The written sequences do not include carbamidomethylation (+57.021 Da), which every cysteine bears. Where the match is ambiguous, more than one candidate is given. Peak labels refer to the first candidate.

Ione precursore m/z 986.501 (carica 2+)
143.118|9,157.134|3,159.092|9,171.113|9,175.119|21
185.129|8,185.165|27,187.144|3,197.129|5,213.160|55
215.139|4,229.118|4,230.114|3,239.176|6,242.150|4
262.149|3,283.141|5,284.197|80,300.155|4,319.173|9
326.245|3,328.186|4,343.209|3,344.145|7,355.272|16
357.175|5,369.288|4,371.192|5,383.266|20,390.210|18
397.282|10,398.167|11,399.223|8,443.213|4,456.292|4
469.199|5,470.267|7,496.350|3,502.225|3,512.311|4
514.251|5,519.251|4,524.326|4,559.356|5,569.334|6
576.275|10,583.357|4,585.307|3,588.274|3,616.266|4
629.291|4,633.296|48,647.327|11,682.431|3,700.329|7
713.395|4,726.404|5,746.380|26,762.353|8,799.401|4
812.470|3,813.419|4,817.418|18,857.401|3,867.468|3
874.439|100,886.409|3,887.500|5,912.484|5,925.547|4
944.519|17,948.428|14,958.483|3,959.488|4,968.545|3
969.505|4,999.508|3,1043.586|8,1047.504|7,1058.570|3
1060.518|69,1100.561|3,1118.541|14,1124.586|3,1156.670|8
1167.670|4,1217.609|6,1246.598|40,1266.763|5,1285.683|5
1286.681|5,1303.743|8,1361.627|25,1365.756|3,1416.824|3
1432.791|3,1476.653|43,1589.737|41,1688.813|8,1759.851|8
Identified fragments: internal AV-CO 143.12, internal LA-CO 157.13, immonium W 159.09, internal AV 171.11, y1 175.12, internal LA 185.13, a2 185.17, b2 213.16, internal LD 229.12, internal GAL 242.15, y2 262.15, b3 284.20, y3 319.17, internal VLD 328.19, internal LDD 344.15, a4 355.27, internal LGGE 357.18, b4 383.27, y4 390.21, internal LAVL 397.28, internal AVLD 399.22, internal VLDD 443.21, b5 496.35, y5-NH3 502.23, y5 519.25, y6 576.28, y7-NH3 616.27, y7 633.30, b7 726.40, y8 746.38, y9-H2O 799.40, y9 817.42, y10 874.44, b8 912.48, y11 1060.52, y12 1246.60, y13 1361.63, y14 1476.65, y15 1589.74, y16 1688.81, y17 1759.85
Proposed sequence: VLAVLDDWWGALGGEAGSR
ID confidence: 99%
Modifications: none; Explained intensity: 72%; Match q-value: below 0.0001; Protein match: N-acetyltransferase domain-containing protein (FRAAL3741, Q0RJC8); Neutral mass: 1970.987 Da; Order taken from the database: V1-L2

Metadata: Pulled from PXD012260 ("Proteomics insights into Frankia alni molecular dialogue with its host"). Source organism: Frankia alni ACN14a. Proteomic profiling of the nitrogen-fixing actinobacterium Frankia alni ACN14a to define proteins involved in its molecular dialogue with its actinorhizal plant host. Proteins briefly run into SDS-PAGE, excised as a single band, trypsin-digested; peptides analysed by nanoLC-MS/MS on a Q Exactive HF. Sample conditions: strain: ACN14a. Proteins were digested with trypsin.